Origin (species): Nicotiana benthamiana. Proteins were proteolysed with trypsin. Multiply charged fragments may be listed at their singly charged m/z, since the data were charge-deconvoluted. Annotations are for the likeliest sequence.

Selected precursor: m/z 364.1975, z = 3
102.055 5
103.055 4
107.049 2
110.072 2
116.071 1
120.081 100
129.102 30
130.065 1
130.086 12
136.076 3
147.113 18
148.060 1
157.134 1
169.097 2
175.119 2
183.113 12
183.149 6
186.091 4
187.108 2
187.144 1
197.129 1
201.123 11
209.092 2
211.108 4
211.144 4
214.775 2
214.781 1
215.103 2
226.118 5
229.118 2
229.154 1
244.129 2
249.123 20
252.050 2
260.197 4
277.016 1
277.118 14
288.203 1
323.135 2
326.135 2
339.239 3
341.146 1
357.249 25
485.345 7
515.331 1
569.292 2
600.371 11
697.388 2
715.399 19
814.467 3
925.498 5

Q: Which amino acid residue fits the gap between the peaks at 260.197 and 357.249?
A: Delta = 97.052; match: proline (P) (residue mass 97.053).

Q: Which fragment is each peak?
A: y1 at 147.113 | y2 at 260.197 | y3 at 357.249 | y4 at 485.345 | y5 at 600.371 | y6 at 715.399 | y7 at 814.467 | b2 at 277.118 | y1-H2O at 129.102 | y1-NH3 at 130.086 | y3-H2O at 339.239 | y6-H2O at 697.388 | y8-H2O at 925.498 | a2 at 249.123 | int PL-CO at 183.149 | int VD-CO at 187.108 | int EV-CO at 201.123 | int EV-H2O at 211.108 | int PL at 211.144 | int VD at 215.103 | int EV at 229.118 | int DK at 244.129 | immonium E at 102.055 | immonium F at 120.081

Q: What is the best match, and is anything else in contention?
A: FEVDDKPLK (99%)

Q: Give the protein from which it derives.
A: Uncharacterized protein LOC107806133 (LOC107806133, A0A1S4B9Y7, Nicotiana tabacum), residues 234 to 242.

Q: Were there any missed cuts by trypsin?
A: Missed sites: 0.